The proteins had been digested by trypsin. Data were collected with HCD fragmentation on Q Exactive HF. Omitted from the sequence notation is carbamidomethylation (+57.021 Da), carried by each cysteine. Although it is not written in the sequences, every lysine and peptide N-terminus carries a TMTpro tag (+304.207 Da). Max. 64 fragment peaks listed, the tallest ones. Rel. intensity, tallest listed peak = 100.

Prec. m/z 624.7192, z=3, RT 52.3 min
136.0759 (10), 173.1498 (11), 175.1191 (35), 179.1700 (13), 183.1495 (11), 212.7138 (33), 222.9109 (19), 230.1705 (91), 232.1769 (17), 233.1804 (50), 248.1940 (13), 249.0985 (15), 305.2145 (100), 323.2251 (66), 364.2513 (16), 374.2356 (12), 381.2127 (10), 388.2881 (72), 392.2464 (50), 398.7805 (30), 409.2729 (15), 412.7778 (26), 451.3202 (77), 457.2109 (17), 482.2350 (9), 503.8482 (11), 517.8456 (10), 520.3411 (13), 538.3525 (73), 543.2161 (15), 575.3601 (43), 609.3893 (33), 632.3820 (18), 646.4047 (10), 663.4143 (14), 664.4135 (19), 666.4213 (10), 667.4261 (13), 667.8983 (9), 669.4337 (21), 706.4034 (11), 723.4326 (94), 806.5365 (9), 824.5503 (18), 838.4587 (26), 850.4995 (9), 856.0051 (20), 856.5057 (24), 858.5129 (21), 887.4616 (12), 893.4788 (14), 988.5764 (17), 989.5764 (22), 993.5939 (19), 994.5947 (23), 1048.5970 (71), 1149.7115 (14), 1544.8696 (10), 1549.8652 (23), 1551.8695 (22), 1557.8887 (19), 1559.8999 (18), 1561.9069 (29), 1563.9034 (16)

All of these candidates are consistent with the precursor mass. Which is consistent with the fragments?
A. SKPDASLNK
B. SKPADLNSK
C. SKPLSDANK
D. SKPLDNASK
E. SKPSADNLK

D: SKPLDNASK. Counting the matched b and y ions gives 5 for A, 7 for B, 7 for C, 14 for D and 5 for E.

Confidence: 0.99
Fragment ions: y1 = 451.3202 | y2 = 538.3525 | y3 = 609.3893 | y4 = 723.4326 | y5 = 838.4587 | y7 = 1048.5970 | b1 = 392.2464 | b2 = 824.5503 | b2++ = 412.7778 | b4++ = 517.8456 | b5 = 1149.7115 | b5++ = 575.3601 | b6++ = 632.3820 | b7++ = 667.8983 | y2-H2O = 520.3411 | y4-NH3 = 706.4034 | b2-H2O = 806.5365 | a1 = 364.2513 | whole tag = 305.2145